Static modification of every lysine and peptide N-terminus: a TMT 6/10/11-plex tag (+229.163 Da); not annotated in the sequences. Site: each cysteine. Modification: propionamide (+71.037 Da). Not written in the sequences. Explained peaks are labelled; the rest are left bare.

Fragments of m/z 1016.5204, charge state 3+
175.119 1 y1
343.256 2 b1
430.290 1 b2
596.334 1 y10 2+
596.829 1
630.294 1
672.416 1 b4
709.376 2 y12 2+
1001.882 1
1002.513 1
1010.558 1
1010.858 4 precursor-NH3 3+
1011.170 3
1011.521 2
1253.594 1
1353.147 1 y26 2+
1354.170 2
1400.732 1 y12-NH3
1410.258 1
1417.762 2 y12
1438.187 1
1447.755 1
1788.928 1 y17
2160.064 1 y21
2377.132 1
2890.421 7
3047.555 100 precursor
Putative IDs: {"LSLESEGANEGATAAPELSALEEAFRR": 0.90}
Modified residues: only the fixed ones | Formula: C127[13C]4H212N35[15N]O47 | Calculated mass: 3046.5410 Da | Precursor error: -0.5 ppm | Explained intensity: 82% | Bond coverage: 8 of 26 | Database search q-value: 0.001 | Precursor neutral mass: 3046.539 Da | Order not shown by the fragments: L3-E4, S5-E6, G7-E10, G11-A15, P16-E17, L18-R26

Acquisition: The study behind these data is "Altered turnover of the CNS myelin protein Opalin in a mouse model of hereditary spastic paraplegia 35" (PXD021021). The material is from Mus musculus. Sample details: material: brain myelin; mixed conditions: wild type and FA2H knockout at 6, 13 and 17 months. The digesting enzyme was trypsin. Instrument | LTQ Orbitrap Velos. The peak lists were processed by MaxQuant, which moves fragments of known charge to their 1+ m/z.